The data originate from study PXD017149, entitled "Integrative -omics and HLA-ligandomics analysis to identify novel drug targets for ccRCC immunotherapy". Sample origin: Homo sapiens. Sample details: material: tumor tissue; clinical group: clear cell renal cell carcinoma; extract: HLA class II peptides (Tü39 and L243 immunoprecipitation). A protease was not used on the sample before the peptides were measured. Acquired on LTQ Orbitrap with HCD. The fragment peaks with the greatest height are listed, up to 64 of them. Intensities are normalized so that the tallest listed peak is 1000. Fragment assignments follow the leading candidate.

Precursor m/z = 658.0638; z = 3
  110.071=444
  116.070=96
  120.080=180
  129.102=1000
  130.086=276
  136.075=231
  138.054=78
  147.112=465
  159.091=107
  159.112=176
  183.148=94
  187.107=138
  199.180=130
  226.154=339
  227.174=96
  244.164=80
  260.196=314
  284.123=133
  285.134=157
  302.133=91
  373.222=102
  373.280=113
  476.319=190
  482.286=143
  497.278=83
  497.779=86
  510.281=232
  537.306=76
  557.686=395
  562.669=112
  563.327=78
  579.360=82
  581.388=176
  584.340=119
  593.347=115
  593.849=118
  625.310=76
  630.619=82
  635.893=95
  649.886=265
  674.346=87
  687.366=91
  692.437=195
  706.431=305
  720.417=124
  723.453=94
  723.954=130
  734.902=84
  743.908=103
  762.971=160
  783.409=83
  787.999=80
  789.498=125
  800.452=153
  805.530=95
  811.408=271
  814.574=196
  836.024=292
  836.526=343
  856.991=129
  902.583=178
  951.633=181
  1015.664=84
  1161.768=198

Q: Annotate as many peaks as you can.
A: y1+ at 147.112, y2+ at 260.196, y3+ at 373.280, y7+ at 814.574, y8+ at 951.633, y8++ at 476.319, y10+ at 1161.768, y10++ at 581.388, y12++ at 723.453, y14++ at 836.024, y14+++ at 557.686, b2+ at 187.107, b3+ at 302.133, b6+ at 674.346, b7+ at 811.408, b12++ at 687.366, b13++ at 743.908, b14++ at 800.452, b15++ at 856.991, y1-H2O+ at 129.102, y1-NH3+ at 130.086, b3-H2O+ at 284.123, b13-H2O++ at 734.902, a2+ at 159.112, a7+ at 783.409, int. II-CO at 199.180, int. PK at 226.154, int. II at 227.174, int. FH at 285.134, int. PKF at 373.222, int. PKFH at 510.281, int. PLHSK at 563.327, int. PKFHPL at 720.417, imm. H at 110.071, imm. F at 120.080, y12++ isotope at 723.954, y14++ isotope at 836.526

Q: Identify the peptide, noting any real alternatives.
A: VSDPKFHPLHSKIIIIK [very strong, 99%]